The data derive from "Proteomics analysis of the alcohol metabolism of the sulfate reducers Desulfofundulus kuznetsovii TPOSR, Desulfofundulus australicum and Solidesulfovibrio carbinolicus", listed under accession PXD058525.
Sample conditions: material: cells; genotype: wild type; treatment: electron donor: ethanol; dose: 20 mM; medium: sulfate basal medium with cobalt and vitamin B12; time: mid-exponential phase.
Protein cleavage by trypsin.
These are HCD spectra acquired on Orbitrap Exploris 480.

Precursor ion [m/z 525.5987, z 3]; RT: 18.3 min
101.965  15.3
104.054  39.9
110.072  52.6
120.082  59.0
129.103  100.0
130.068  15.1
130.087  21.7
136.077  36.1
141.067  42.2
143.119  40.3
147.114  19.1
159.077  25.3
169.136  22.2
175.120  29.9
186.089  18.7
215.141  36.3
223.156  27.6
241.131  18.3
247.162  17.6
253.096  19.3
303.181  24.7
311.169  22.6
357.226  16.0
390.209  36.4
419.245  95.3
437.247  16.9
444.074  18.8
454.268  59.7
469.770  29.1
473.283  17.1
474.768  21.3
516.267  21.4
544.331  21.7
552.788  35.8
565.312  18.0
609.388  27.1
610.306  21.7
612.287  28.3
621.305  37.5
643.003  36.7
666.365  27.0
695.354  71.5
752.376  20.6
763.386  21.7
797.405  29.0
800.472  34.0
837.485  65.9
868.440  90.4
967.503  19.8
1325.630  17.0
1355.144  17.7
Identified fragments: 104.054: imm(M) | 110.072: imm(H) | 120.082: imm(F) | 129.103: y1-18 | 130.087: y1-17 | 147.114: y1 | 186.089: b2 | 552.788: y9(2+) | 565.312: y4 | 610.306: y10(2+) | 666.365: y5 | 695.354: y12(2+) | 752.376: y13(2+) | 797.405: y6 | 868.440: y7 | 967.503: y8
Best match: ANGIDHVAMTFRDK [99%]
Precursor error: +4.5 ppm; Matched intensity: 38%; Protein match: Uncharacterized protein (C3Y92_09615, A0A4P6HLA9); Protein positions: 300-313; Residues whose order the peaks leave open: G3-I4, F11-D13